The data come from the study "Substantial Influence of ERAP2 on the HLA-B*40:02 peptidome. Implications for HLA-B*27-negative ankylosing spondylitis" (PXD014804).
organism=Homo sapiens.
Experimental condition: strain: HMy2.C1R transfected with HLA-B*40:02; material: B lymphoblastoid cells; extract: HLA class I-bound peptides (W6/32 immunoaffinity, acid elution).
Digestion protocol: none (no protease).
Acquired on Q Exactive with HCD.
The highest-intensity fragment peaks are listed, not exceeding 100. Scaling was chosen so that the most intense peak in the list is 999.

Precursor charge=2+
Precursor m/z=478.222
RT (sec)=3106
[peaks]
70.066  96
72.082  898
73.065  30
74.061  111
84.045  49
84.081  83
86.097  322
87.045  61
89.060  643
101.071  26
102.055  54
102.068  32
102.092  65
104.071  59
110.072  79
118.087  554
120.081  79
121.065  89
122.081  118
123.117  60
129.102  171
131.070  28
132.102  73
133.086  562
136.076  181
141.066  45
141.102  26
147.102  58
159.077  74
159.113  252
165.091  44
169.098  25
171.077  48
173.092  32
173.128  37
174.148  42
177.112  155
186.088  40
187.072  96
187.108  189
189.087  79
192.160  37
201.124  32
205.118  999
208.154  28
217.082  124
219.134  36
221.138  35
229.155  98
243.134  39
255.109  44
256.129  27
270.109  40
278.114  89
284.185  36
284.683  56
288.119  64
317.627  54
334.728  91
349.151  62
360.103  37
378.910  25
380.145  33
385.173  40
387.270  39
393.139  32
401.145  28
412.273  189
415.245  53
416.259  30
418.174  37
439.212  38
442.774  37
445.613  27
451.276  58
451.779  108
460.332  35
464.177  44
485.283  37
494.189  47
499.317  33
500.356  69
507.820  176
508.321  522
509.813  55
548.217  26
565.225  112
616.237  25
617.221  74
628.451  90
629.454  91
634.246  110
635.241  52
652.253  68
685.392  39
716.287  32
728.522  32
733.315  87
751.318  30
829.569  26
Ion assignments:
mz,ion
72.082,imm. V
74.061,a1
118.087,y1
136.076,imm. Y
187.108,y2-H2O
189.087,a2
205.118,y2
217.082,b2
349.151,internal-YNA
380.145,b3
393.139,internal-DYN
464.177,internal-DYNA
494.189,b4
565.225,b5
634.246,b6-H2O
652.253,b6
733.315,b7-H2O
751.318,b7
Assignment: TDYNASVSV
Confidence in the match: almost certain
Runners-up: nothing close
Calculated monoisotopic mass: 954.4294 Da
Matched intensity: 36%
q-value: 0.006
Protein's organism: Homo sapiens
Residues the ladder does not order: T1-D2